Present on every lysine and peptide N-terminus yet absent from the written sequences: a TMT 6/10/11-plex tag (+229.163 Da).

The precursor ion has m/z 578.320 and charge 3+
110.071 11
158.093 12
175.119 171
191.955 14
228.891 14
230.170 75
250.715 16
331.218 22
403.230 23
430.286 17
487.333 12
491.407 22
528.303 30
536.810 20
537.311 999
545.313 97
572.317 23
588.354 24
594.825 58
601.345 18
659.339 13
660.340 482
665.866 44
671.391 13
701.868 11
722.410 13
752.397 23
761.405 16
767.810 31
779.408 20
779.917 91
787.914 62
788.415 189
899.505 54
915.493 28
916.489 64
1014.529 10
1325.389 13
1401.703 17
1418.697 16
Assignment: TVDDPSKEIDR (near certain, 99%)
Mods: only the fixed ones; Explained intensity: 78%; Source protein: Phosphoenolpyruvate-protein phosphotransferase (ptsP, A0AAP8LWJ1); Position in protein: 33-43
Assigned peaks:
y7^2 537.311
b4 660.340
y1 175.119
b3 545.313
b10^2 779.917
tag ion 230.170
y8^2 594.825
int PSKEID 899.505
b8^2 665.866
y7-H2O^2 528.303
y3 403.230
parent-H2O^3 572.317
b1 331.218
b7^2 601.345
b2 430.286
b9^2 722.410
int PSKE 671.391
y1-NH3 158.093
y10^2 701.868

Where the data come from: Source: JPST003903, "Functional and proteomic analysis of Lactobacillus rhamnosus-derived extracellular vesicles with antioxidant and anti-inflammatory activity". The sample is from Lacticaseibacillus rhamnosus. Sample details: strain: BS-Pro-8 (KCTC 15876BP); material: bacterial vesicles (extracellular vesicles and cell-derived vesicles, pooled); method: TMT 6-plex, nano-LC C18, Orbitrap Exploris 480; tmt channels: extracellular vesicles and cell-derived vesicles. Proteins were subjected to digestion with trypsin. Precursors were fragmented using HCD.